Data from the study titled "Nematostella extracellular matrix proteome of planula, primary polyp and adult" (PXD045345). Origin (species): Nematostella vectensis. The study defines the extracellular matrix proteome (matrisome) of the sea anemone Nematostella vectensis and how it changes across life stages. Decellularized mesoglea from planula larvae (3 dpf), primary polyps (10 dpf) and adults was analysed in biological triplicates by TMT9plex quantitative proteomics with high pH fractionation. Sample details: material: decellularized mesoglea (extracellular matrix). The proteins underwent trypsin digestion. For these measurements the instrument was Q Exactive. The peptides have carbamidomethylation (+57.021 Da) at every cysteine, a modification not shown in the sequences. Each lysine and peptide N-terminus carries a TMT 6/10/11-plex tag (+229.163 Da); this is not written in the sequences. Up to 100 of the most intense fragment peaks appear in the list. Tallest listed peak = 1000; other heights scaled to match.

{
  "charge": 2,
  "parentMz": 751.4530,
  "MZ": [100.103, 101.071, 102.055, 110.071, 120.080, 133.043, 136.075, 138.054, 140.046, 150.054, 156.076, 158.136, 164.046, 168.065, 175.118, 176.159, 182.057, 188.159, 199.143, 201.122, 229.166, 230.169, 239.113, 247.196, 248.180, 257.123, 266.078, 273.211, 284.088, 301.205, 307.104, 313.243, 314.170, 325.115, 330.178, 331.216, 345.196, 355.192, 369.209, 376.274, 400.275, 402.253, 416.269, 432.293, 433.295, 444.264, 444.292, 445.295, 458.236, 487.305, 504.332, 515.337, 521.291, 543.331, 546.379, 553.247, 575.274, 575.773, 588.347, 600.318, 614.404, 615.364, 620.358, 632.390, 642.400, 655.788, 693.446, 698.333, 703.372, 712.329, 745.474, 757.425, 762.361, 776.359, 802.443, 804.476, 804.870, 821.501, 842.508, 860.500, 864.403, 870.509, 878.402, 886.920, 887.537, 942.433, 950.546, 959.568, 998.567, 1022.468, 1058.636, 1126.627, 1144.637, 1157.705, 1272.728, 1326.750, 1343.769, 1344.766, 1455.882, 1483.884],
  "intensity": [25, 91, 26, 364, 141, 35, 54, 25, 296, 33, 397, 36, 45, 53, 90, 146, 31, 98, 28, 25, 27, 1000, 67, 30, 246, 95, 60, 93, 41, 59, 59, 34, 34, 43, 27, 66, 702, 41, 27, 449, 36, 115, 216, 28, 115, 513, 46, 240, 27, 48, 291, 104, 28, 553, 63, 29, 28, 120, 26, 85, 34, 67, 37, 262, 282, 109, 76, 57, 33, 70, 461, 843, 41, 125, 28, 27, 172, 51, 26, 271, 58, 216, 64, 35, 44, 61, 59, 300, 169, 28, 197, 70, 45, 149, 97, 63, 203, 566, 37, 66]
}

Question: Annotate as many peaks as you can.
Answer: 376.274 is y1, 504.332 is y2, 632.390 is y3, 745.474 is y4, 860.500 is y5, 959.568 is y6, 1058.636 is y7, 1157.705 is y8, 345.196 is b1, 444.264 is b2, 543.331 is b3, 642.400 is b4, 757.425 is b5, 870.509 is b6, 998.567 is b7, 1126.627 is b8, 487.305 is y2-NH3, 615.364 is y3-NH3, 416.269 is a2, 515.337 is a3, 614.404 is a4, 199.143 is int VV, 257.123 is int QQ, 314.170 is int VVD, 101.071 is immonium Q, 230.169 is intact tag

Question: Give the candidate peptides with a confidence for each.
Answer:
1. DVVVDIQQK	near certain